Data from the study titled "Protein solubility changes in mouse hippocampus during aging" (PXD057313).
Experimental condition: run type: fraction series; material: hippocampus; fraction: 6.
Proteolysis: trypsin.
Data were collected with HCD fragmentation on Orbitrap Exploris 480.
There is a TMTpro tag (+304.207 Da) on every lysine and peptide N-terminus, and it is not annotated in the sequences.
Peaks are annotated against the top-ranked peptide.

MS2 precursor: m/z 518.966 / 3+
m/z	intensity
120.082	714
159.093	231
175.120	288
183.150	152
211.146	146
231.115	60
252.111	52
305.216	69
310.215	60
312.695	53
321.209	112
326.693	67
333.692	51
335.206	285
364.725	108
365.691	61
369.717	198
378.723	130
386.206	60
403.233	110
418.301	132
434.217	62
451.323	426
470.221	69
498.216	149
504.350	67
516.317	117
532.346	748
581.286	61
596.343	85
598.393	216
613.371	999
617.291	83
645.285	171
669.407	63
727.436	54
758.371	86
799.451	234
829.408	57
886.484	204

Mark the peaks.
159.093 -> Imm-W; 175.120 -> y1; 183.150 -> internal PI-CO; 211.146 -> internal PI; 252.111 -> internal NH; 305.216 -> intact tag; 310.215 -> internal PIV; 326.693 -> b3-NH3(2+); 335.206 -> b3(2+); 369.717 -> b4-H2O(2+); 378.723 -> b4(2+); 386.206 -> y3-NH3; 403.233 -> y3; 418.301 -> b1; 504.350 -> a2; 516.317 -> y4; 532.346 -> b2; 596.343 -> y5-NH3; 613.371 -> y5; 669.407 -> b3; 799.451 -> y6; 886.484 -> y7

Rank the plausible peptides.
LNHSWPIVER (99%)

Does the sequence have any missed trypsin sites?
No missed sites.